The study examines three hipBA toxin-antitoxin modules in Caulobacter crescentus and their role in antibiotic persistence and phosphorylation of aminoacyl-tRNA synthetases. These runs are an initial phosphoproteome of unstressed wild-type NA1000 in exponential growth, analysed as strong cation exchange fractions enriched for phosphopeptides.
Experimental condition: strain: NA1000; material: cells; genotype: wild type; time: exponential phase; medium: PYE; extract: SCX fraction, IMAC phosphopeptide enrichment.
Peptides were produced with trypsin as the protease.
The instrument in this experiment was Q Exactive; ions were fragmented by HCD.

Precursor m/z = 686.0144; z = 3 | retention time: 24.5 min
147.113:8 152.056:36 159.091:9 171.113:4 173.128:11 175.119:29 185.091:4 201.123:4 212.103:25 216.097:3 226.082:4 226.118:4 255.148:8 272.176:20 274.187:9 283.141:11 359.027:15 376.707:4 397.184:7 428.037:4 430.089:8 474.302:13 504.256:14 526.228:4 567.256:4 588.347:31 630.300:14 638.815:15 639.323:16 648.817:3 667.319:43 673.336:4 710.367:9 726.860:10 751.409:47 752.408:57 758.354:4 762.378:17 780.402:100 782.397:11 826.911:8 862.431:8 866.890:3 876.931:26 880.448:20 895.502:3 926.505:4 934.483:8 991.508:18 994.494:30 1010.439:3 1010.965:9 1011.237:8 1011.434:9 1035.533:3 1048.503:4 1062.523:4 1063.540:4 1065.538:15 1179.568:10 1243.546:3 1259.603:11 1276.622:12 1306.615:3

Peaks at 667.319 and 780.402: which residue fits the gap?
The observed gap, 113.083, agrees with the residue mass of leucine or isoleucine (L/I), 113.084.

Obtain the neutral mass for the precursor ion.
In daltons, 2055.021, from (m/z − 1.00728) × 3.

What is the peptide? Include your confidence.
ARFEYLPNANEYNSIVR (prob. 99%)

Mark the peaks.
173.128  SI-CO internal
175.119  y1
201.123  SI internal
212.103  PN internal
274.187  y2
283.141  PNA internal
397.184  PNAN internal
474.302  y4
504.256  b4
526.228  PNANE internal
588.347  y5
630.300  y11-NH3^2+
638.815  y11^2+
639.323  a5
667.319  b5
751.409  y6
752.408  a6
780.402  b6
862.431  y7-H2O
880.448  y7
991.508  b8
994.494  y8
1048.503  y9-NH3
1062.523  b9
1065.538  y9
1179.568  y10
1259.603  y11-NH3
1276.622  y11

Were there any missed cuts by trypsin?
1 left uncut: after R2.

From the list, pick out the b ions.
b4, b5, b6, b8 and b9.

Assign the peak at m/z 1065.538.
The peak at m/z 1065.538 comes from y9, that is, the last 9 residues (ANEYNSIVR), charge 1+.